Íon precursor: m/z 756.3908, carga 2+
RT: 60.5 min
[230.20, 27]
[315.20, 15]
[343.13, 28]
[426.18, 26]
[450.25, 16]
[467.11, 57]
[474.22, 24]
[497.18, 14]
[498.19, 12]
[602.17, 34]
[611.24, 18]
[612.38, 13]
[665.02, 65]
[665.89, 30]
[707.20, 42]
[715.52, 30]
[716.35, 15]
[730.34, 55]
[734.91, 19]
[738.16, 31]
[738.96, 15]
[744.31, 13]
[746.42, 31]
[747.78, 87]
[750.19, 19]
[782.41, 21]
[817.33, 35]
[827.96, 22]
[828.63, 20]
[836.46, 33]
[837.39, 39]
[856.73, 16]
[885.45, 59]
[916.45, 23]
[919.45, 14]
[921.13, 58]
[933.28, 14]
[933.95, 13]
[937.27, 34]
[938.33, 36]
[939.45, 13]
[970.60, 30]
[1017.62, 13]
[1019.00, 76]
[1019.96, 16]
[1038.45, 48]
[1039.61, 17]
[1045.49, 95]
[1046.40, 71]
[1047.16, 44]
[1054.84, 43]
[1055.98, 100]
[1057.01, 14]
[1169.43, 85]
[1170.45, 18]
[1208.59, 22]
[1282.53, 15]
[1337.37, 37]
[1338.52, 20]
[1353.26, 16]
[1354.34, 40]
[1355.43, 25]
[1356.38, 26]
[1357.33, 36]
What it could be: {"(tmt)-LMQQSVEYER": "99%"}
Modifications: a TMT 6/10/11-plex tag on the N-terminus
Molecular formula: C62[13C]4H107N16[15N]O21S
Theoretical neutral mass: 1510.7653 Da
Precursor error: +1.2 ppm
Cleavages seen: 8 of 9
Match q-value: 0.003
Neutral mass: 1510.767 Da
Stretches of unproven order: E9-R10
Assignments:
[230.20, 27] unknown
[315.20, 15] a1
[343.13, 28] b1
[426.18, 26] unknown
[450.25, 16] unknown
[467.11, 57] y3
[474.22, 24] b2
[497.18, 14] unknown
[498.19, 12] unknown
[602.17, 34] b3
[611.24, 18] unknown
[612.38, 13] unknown
[665.02, 65] unknown
[665.89, 30] unknown
[707.20, 42] unknown
[715.52, 30] unknown
[716.35, 15] unknown
[730.34, 55] b4
[734.91, 19] unknown
[738.16, 31] unknown
[738.96, 15] unknown
[744.31, 13] unknown
[746.42, 31] unknown
[747.78, 87] p-H2O^2
[750.19, 19] unknown
[782.41, 21] y6
[817.33, 35] b5
[827.96, 22] unknown
[828.63, 20] unknown
[836.46, 33] unknown
[837.39, 39] unknown
[856.73, 16] unknown
[885.45, 59] unknown
[916.45, 23] b6
[919.45, 14] unknown
[921.13, 58] unknown
[933.28, 14] unknown
[933.95, 13] unknown
[937.27, 34] unknown
[938.33, 36] unknown
[939.45, 13] unknown
[970.60, 30] unknown
[1017.62, 13] unknown
[1019.00, 76] unknown
[1019.96, 16] unknown
[1038.45, 48] y8
[1039.61, 17] y8 13C
[1045.49, 95] b7
[1046.40, 71] b7 13C
[1047.16, 44] unknown
[1054.84, 43] unknown
[1055.98, 100] unknown
[1057.01, 14] unknown
[1169.43, 85] y9
[1170.45, 18] y9 13C
[1208.59, 22] b8
[1282.53, 15] unknown
[1337.37, 37] unknown
[1338.52, 20] unknown
[1353.26, 16] unknown
[1354.34, 40] unknown
[1355.43, 25] unknown
[1356.38, 26] unknown
[1357.33, 36] unknown

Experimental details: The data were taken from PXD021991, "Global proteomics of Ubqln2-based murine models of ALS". Species listed for the study: Homo sapiens and Mus musculus. The study asks how loss or mutation of the proteasome shuttle UBQLN2, linked to familial ALS/FTD, changes the proteome of mouse neural tissue. This dataset is one TMT10-plex of hippocampus from Ubqln2 knockout and wild-type littermate male mice. It was split into 12 high-pH reversed-phase fractions, each analysed by SPS-MS3. Experimental condition: material: hippocampus; tmt channels: Ubqln2 knockout and wild type littermates mixed; method: TMT10-plex SPS-MS3, Orbitrap Fusion; fraction: 4. Peptides were produced with trypsin as the protease. Fragmented using CID. MS2 resolution: low (0.5 m/z tolerance).